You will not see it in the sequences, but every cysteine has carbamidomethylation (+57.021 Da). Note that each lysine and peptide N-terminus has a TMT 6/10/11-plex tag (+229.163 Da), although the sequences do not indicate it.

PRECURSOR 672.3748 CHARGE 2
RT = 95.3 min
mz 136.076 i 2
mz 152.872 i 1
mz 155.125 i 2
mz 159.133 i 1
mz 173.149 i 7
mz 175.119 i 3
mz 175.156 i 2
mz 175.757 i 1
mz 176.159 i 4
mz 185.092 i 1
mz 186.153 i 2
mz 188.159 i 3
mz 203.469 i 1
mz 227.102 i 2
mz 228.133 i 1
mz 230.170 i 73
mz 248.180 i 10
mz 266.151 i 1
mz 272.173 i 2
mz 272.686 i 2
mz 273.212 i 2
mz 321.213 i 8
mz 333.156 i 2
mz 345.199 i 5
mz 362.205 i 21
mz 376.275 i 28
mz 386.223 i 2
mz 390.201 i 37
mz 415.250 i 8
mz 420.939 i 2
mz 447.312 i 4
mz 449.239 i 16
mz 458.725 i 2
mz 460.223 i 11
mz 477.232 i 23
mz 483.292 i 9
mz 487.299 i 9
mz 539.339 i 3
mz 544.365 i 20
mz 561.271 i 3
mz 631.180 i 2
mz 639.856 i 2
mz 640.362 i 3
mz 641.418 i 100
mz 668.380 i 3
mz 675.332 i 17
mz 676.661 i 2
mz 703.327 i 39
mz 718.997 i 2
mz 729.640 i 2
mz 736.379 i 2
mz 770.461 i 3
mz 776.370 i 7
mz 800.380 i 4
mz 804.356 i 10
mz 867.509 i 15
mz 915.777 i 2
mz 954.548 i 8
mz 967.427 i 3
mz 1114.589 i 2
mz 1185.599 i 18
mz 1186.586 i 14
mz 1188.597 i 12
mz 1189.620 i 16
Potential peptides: {"CSPEPPAK": 0.99}
Error: +2.2 ppm
Matched intensity: 67%
Bond coverage: 7 of 7
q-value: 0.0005
Species: Homo sapiens
Precursor neutral mass: 1342.735 Da
Termini: one end was not made by the enzyme
Stretches of unproven order: none
What each peak is:
| m/z | ion |
|---|---|
| 376.275 | y1 |
| 447.312 | y2 |
| 544.365 | y3 |
| 641.418 | y4 |
| 321.213 | y4^2+ |
| 770.461 | y5 |
| 867.509 | y6 |
| 954.548 | y7 |
| 390.201 | b1 |
| 477.232 | b2 |
| 703.327 | b4 |
| 800.380 | b5 |
| 362.205 | a1 |
| 449.239 | a2 |
| 675.332 | a4 |
| 185.092 | internal-SP |
| 227.102 | internal-PE |
| 266.151 | internal-PPA |
| 230.170 | whole tag |

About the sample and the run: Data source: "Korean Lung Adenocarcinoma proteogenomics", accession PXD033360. The sample under study is from Homo sapiens. Recorded for this sample: material: lung tissue; clinical group: never-smoker lung adenocarcinoma without EGFR or ALK alteration; extract: tryptic peptides, high-pH reversed-phase fraction, global proteome; fraction: 9. Proteolysis: trypsin. Mass spectrometer: Q Exactive. Fragmentation method: HCD.